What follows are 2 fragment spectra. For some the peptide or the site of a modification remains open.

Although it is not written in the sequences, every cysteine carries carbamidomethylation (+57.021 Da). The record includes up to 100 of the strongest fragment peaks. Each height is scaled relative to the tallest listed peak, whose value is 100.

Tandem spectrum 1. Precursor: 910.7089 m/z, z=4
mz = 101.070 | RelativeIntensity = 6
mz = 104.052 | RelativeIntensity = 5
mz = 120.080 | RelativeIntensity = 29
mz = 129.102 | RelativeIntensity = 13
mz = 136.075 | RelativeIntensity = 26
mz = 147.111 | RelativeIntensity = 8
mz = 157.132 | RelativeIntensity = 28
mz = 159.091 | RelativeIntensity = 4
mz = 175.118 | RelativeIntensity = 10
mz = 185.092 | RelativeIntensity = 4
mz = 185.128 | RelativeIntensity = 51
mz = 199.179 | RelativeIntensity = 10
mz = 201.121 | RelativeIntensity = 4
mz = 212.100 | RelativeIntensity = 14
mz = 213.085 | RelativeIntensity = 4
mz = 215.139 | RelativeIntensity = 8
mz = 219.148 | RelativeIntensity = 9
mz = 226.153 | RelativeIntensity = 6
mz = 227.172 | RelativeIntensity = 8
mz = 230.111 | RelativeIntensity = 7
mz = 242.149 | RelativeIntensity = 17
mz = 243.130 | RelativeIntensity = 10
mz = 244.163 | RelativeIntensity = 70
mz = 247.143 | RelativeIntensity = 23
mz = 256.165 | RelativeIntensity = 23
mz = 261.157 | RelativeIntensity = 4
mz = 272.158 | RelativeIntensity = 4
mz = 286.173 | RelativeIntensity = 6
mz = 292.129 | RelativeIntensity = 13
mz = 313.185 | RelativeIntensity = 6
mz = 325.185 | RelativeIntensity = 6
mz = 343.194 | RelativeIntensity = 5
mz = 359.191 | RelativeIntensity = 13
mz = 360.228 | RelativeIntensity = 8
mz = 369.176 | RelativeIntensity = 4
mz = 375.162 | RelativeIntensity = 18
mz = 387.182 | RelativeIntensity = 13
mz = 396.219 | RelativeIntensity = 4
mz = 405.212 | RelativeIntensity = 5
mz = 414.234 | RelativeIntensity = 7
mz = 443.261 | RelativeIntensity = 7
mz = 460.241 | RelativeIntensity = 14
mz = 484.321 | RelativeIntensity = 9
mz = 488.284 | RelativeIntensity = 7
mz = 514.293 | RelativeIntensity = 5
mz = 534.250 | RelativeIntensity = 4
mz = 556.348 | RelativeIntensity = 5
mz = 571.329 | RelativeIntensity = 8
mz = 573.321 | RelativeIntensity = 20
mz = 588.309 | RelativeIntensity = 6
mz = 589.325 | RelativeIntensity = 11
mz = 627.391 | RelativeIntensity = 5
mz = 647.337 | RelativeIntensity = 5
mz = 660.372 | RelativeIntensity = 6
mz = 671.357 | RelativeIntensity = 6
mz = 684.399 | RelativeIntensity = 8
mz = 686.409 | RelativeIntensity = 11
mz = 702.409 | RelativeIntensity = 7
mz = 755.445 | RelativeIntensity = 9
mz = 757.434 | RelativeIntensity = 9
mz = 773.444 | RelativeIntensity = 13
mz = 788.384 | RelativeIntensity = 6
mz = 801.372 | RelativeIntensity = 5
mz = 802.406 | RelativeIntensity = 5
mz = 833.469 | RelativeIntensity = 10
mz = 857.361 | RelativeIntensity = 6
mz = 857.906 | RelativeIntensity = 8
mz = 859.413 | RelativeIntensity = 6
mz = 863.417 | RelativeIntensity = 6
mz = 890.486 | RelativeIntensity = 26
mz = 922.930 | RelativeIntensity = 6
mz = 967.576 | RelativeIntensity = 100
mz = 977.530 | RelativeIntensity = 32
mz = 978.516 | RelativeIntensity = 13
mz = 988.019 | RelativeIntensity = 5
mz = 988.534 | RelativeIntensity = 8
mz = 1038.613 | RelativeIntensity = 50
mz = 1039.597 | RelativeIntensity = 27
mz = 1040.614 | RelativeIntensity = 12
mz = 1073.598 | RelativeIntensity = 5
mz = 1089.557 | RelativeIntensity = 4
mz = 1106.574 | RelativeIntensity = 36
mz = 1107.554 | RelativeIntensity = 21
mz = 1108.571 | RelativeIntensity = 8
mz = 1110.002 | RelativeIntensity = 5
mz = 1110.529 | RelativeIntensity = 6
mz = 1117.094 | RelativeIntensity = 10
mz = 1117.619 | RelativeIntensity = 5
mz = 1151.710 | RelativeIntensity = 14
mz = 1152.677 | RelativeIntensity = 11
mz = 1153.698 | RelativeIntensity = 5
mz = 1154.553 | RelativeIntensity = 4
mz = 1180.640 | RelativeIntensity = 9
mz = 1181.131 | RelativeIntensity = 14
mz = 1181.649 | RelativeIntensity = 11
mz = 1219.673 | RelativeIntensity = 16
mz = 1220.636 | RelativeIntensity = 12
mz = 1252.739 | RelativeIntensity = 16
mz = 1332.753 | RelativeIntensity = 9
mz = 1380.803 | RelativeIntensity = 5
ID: IASDPEDESVKETAQLMYQTALIESGFILTDPK
Match confidence: 0.50
Lower-ranked matches: IASDPEDESVKETAQLMYQTALIESGFLLTDPK (prob. 0.50)
I/L variants: identical fragment masses.
Labelled peaks under the best match: 244.163 -> y2, 185.128 -> b2, 1106.574 -> y10, 977.530 -> y9, 120.080 -> F immonium, 157.132 -> a2, 136.075 -> Y immonium, 890.486 -> y8, 573.321 -> y5, 1219.673 -> y11, 460.241 -> y4, 359.191 -> y3, 387.182 -> b4, 129.102 -> y1-18, 292.129 -> internal SGF, 686.409 -> y6, 833.469 -> y7, 1332.753 -> y12, 147.111 -> y1, 414.234 -> internal TAQL, 313.185 -> internal AQL, 226.153 -> y2-18, 857.361 -> b8, 101.070 -> Q immonium, 922.930 -> b17^2, 286.173 -> internal TAL, 1110.002 -> b20-18^2, 104.052 -> M immonium, 405.212 -> internal SGFI, 1089.557 -> y10-17, 272.158 -> b3, 369.176 -> b4-18, 1154.553 -> b21^2

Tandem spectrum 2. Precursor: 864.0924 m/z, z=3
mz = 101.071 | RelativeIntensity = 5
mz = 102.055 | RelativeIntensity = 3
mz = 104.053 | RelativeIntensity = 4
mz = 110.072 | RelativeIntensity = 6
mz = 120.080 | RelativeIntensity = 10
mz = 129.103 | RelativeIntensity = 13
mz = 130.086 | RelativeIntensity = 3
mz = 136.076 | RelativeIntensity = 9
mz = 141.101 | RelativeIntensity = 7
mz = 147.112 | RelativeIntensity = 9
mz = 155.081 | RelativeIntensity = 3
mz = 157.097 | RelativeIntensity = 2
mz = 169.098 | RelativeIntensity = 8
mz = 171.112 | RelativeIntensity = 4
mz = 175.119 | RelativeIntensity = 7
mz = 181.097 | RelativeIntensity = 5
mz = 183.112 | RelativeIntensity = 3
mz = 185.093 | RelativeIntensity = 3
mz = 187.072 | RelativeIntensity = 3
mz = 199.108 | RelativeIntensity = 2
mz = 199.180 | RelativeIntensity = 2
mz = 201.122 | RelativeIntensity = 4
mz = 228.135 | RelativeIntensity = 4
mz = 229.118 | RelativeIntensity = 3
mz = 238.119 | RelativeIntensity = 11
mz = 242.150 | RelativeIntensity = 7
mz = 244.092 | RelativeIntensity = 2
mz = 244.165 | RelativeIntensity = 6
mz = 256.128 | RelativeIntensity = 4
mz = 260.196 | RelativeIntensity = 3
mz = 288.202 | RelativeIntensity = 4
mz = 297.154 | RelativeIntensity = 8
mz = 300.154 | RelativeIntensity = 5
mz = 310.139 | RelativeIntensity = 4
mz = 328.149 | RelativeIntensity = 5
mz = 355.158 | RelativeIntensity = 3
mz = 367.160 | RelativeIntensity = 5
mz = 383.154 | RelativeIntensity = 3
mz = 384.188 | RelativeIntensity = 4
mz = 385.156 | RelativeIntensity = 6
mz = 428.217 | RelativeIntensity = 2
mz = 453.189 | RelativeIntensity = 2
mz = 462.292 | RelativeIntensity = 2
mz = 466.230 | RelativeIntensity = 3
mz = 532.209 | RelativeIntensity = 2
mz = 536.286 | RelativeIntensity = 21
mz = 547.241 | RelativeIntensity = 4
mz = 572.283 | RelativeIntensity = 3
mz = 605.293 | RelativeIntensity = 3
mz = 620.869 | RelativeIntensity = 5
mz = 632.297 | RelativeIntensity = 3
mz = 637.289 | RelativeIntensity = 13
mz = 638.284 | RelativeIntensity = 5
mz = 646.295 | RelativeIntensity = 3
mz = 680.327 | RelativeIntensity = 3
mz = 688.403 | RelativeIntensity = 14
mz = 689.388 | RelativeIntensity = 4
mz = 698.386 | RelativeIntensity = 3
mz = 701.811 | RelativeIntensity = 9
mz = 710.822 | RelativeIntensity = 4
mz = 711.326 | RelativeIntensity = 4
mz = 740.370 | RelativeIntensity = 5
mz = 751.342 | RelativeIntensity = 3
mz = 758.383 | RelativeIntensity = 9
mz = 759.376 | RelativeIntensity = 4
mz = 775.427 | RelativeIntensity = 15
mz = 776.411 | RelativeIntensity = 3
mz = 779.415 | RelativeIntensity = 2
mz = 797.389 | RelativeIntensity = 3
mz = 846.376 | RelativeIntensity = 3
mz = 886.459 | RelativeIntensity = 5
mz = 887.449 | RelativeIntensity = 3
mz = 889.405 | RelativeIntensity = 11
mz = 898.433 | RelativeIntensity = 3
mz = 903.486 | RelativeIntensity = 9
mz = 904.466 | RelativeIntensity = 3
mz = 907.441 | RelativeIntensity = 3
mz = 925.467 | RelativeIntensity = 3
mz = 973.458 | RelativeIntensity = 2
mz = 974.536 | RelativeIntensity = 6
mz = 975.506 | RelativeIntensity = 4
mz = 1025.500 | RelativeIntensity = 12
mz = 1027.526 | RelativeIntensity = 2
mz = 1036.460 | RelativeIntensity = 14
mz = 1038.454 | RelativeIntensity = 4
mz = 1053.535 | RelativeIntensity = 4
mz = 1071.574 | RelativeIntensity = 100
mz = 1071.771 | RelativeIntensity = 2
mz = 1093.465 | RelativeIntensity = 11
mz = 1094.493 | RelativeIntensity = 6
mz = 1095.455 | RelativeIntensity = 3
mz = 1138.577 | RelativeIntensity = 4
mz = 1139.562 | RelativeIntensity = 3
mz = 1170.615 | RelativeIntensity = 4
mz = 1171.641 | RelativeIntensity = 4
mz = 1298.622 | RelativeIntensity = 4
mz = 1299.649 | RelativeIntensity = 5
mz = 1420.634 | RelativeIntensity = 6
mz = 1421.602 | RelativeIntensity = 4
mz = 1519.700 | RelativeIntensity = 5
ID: FSLSHSVMM[+15.9949]GPTEVPAQSPETTIK
Match confidence: 0.55
Lower-ranked matches: FSLSHSVM[+15.9949]MGPTEVPAQSPETTIK (prob. 0.40)
These differ only in where the modification sits.
Labelled peaks under the best match: 1071.574 -> y10, 536.286 -> y10^2, 775.427 -> y7, 1036.460 -> b9, 637.289 -> b12-18^2, 129.103 -> y1-18, 238.119 -> internal GPT-18, 1093.465 -> b10, 120.080 -> F immonium, 903.486 -> y8, 701.811 -> b13-18^2, 758.383 -> b7, 147.112 -> y1, 297.154 -> internal PAQ, 169.098 -> internal PA, 141.101 -> internal PA-28, 110.072 -> H immonium, 1420.634 -> b13, 886.459 -> y8-17, 181.097 -> internal PT-18, 740.370 -> b7-18, 328.149 -> internal PTE, 101.071 -> Q immonium, 1519.700 -> b14, 201.122 -> internal SL, 310.139 -> internal PTE-18, 1170.615 -> y11, 384.188 -> internal PAQS, 256.128 -> internal GPT, 547.241 -> b10^2, 171.112 -> internal PT-28, 104.053 -> M immonium, 711.326 -> b13^2+i, 710.822 -> b13^2, 102.055 -> E immonium, 185.093 -> internal SP, 229.118 -> internal EV, 646.295 -> b12^2, 572.283 -> b5, 155.081 -> internal GP, 751.342 -> b14-18^2, 130.086 -> y1-17, 183.112 -> internal SL-18, 260.196 -> y2, 462.292 -> y4, 199.108 -> internal PT, 157.097 -> internal SP-28

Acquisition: Organism: Arabidopsis thaliana. Proteins were subjected to digestion with trypsin. MS/MS acquired on Q Exactive Plus.